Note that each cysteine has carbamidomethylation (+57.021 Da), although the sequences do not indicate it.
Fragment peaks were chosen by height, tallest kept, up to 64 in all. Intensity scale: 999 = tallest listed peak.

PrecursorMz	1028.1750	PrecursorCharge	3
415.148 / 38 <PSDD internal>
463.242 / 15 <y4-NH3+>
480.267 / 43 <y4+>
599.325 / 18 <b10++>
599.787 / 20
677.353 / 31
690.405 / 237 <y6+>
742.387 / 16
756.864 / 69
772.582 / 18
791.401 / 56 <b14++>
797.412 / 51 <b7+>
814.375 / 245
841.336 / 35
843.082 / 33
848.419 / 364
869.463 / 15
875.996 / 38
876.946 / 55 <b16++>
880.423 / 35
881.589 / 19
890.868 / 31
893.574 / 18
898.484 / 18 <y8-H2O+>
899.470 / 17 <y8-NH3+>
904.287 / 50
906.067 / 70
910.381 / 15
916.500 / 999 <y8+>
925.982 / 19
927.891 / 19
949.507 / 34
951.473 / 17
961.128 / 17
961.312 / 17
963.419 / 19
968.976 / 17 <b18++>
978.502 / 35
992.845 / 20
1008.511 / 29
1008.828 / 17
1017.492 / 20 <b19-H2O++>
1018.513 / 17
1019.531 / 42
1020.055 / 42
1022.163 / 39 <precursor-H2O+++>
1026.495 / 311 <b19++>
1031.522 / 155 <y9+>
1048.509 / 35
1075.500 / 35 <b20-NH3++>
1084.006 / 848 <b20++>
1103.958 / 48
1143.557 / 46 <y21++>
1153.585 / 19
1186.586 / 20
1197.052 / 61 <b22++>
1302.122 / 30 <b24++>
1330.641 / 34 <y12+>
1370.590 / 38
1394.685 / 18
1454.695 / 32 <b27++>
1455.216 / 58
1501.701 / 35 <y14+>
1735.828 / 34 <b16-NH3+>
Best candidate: (pyro)-QLSIDTRPFRPASEGNPSDDPEPLPAHR (0.90)
Modifications: cyclisation to pyroglutamate on the N-terminus
Precursor mass error: +4.1 ppm
Matched intensity: 66%
Bond coverage: 10 of 27
Organism: Homo sapiens
Residues the ladder does not order: Q1-R7, P8-R10, P11-E14, G15-N16, P17-S18, P21-E22, P23-L24, P25-H27

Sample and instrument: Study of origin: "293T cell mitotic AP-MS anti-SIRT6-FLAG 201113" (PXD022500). This sample is of Homo sapiens origin. Recorded for this sample: strain: HEK293T; material: cells; treatment: paclitaxel (mitotic arrest); time: mitosis; medium: DMEM with 10% fetal bovine serum; extract: anti-FLAG immunoprecipitation, in-gel digest. Peptides were generated by digestion with trypsin. Recorded with HCD fragmentation (instrument: Q Exactive HF).